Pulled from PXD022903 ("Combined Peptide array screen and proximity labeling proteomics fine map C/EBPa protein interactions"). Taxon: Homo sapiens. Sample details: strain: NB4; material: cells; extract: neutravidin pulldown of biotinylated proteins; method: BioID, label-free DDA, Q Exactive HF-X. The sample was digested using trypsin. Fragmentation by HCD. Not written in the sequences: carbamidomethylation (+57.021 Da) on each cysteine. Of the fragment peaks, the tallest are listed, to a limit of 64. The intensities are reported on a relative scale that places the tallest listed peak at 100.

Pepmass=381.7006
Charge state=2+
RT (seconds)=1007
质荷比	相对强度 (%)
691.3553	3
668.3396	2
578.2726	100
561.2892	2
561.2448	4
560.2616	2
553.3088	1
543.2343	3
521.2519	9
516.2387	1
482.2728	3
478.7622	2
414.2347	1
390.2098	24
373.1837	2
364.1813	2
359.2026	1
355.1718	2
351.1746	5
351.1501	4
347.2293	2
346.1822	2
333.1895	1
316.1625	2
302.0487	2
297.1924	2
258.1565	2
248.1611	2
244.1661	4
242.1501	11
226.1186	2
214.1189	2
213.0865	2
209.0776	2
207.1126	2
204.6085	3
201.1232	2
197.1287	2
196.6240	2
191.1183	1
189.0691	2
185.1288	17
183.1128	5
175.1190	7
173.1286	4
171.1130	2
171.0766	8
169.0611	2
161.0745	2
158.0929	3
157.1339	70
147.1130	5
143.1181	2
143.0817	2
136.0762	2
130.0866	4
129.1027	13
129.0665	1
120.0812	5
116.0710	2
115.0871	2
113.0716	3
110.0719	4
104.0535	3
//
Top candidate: ALGMGGTR
Certainty: 99%
Mods: none
Elemental formula: C30H55N11O10S
Calculated mass: 761.3854 Da
Intensity explained: 68%
Species: Homo sapiens
Neutral mass: 761.387 Da
Peak identities: {"104.05": "immonium M", "143.12": "int(LG-CO)", "157.13": "a2", "158.09": "y1-NH3", "161.07": "int(GM-CO)", "171.11": "int(LG)", "175.12": "y1", "185.13": "b2", "189.07": "int(GM)", "242.15": "b3", "258.16": "y2-H2O", "316.16": "y3-NH3", "333.19": "y3", "346.18": "y7(2+)", "390.21": "y4", "521.25": "y5", "560.26": "y6-H2O", "561.24": "y6-NH3", "578.27": "y6", "691.36": "y7"}